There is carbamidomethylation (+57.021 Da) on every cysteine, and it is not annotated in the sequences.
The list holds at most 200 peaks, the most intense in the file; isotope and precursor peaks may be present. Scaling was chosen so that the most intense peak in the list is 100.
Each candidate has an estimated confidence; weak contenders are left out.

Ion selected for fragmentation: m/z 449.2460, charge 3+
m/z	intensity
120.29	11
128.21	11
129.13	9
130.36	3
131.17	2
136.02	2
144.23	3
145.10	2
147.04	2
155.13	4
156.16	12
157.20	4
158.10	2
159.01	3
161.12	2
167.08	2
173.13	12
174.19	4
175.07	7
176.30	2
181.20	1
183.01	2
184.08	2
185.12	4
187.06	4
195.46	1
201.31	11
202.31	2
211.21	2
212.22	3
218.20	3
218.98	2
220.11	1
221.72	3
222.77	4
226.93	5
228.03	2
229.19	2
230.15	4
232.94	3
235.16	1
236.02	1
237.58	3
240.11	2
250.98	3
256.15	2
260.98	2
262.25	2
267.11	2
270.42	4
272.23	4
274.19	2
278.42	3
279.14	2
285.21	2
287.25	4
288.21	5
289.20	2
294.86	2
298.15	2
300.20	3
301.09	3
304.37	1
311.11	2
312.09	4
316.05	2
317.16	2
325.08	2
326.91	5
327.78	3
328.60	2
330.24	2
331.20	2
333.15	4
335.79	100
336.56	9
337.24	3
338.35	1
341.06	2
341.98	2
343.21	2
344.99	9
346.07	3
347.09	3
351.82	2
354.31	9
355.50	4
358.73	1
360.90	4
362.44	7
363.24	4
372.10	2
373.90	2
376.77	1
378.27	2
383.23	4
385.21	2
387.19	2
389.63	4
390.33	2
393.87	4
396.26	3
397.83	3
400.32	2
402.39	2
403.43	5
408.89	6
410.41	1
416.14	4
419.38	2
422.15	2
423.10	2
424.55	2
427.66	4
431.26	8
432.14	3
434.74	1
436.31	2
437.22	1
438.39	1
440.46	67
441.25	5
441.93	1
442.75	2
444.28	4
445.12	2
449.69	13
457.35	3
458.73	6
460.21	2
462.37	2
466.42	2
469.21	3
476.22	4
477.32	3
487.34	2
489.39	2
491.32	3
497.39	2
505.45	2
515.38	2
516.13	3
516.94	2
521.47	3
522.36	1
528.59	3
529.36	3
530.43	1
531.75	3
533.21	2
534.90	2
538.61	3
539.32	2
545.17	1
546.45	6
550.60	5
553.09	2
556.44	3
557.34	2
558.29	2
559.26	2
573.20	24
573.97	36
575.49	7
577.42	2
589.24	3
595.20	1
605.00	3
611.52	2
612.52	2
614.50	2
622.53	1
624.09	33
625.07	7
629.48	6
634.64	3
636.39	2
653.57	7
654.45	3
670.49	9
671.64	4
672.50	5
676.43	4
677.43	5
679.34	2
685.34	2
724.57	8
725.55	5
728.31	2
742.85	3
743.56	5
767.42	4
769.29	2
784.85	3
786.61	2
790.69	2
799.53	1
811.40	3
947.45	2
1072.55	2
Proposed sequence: VTGGFVDPELRR (almost certain, 99%)
PTMs: none; Precursor error: +0.9 ppm; Matched intensity: 25%; Bond coverage: 5 of 11; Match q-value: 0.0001; Neutral mass: 1344.716 Da; Order not fixed by the main ion series: F5-D7, P8-R11
Ions assigned: y5++ = 335.79 | y11++ = 624.09 | y4 or y10++ = 573.20 | a2 = 173.13 | b2 = 201.31 | immonium F = 120.29 | y5 = 670.49 | y8+++ = 344.99 | y1 = 175.07 | b7 = 676.43 | y5 M+1 = 671.64

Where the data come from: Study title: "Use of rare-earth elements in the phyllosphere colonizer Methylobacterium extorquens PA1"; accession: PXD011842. Taxon: Methylorubrum extorquens PA1. Recorded for this sample: strain: PA1; material: bacterial cells; setting: in planta (Arabidopsis thaliana phyllosphere). Protease: trypsin. For these measurements the instrument was Orbitrap Fusion and fragmentation was done by HCD. MS2 resolution: low (0.5 m/z tolerance).